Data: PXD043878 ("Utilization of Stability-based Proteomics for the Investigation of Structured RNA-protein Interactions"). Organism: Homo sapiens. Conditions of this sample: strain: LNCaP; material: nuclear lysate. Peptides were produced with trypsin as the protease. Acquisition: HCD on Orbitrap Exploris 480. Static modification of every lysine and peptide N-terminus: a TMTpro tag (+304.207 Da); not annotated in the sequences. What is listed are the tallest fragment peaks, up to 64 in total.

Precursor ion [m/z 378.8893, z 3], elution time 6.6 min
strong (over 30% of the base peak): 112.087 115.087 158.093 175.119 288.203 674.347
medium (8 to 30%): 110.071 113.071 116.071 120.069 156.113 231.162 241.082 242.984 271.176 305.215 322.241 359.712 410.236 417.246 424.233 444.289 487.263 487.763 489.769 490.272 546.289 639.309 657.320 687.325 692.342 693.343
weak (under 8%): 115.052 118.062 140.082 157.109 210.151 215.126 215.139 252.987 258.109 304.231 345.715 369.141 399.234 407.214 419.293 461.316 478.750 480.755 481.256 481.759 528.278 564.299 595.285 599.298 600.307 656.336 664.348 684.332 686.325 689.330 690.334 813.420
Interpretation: REGAEIR (prob. 90%)
Chemical formula: C41[13C]7H84N14[15N]2O15; Calculated monoisotopic mass: 1133.6478 Da; Precursor error: -1.5 ppm; Matched intensity: 51%; Cleavages seen: 4 of 6; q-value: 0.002; Observed mass: 1133.646 Da
Assignments: {"175.12": "y1", "288.20": "y2", "417.25": "y3", "674.35": "y6", "461.32": "b1", "231.16": "b1 2+", "359.71": "b4 2+", "424.23": "b5 2+", "157.11": "y1-H2O", "158.09": "y1-NH3", "271.18": "y2-NH3", "399.23": "y3-H2O", "528.28": "y5-NH3", "656.34": "y6-H2O", "657.32": "y6-NH3", "258.11": "int EGA", "112.09": "Imm-R-NH3", "305.22": "whole tag"}